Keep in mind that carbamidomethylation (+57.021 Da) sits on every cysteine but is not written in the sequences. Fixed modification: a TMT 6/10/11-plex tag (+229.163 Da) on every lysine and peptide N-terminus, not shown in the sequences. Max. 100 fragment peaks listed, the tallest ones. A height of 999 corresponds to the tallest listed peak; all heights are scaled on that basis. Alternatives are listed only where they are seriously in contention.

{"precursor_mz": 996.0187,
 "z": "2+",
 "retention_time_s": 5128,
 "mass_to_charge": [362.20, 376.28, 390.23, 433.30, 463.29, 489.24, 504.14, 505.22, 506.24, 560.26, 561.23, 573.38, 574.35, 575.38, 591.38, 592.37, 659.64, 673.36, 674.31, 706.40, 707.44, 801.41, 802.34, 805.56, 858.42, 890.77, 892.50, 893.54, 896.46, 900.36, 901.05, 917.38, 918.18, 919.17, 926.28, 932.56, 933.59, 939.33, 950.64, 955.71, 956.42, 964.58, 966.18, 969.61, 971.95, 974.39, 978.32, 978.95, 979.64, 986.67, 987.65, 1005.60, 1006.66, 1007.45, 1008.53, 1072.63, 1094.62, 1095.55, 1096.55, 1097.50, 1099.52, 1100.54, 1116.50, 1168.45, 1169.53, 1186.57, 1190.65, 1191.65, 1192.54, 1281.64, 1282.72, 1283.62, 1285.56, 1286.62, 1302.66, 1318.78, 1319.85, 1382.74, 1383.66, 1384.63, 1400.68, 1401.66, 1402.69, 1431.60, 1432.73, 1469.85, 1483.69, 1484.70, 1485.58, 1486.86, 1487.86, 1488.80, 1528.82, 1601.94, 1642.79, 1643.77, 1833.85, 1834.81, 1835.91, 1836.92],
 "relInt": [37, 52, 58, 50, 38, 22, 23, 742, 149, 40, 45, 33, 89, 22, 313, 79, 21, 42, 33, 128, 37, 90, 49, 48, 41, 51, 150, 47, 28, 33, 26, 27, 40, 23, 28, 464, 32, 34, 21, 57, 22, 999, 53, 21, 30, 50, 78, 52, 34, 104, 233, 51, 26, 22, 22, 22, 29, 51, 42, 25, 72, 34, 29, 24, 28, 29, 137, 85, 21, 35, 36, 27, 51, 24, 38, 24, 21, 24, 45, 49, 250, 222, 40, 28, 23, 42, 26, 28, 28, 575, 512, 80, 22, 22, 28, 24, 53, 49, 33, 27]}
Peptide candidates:
1. CDPAQGQLSVDQSK (99%)
Modified residues: only the fixed ones | Precursor mass error: +1.7 ppm | Bond coverage: 12 of 13 | Species: Homo sapiens | Measured neutral mass: 1990.023 Da
Ion assignments:
a1: 362.20
y1: 376.28
b1: 390.23
y2: 463.29
b2: 505.22
b2 isotope: 506.24
y3-H2O: 573.38
a3 or y3-NH3: 574.35
y3: 591.38
y3 isotope: 592.37
b4: 673.36
y4: 706.40
y4 isotope: 707.44
b5: 801.41
b5 isotope: 802.34
y5: 805.56
b6: 858.42
y6: 892.50
y6 isotope: 893.54
y7: 1005.60
y7 isotope: 1006.66
b8: 1099.52
b8 isotope: 1100.54
b9-NH3: 1169.53
b9: 1186.57
y9: 1190.65
y9 isotope: 1191.65
b10: 1285.56
b10 isotope: 1286.62
y10: 1318.78
y10 isotope: 1319.85
b11-H2O: 1382.74
b11-NH3: 1383.66
b11: 1400.68
b11 isotope: 1401.66
y12-NH3: 1469.85
y12: 1486.86
y12 isotope: 1487.86
b12: 1528.82
y13: 1601.94

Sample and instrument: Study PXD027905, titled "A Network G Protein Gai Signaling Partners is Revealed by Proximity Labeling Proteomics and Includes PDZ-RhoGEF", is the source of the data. Species sampled: Homo sapiens. Peptides were produced with trypsin as the protease. Instrument = Orbitrap Fusion; fragmentation = CID. Fragments were measured at unit resolution, so match them within 0.5 m/z.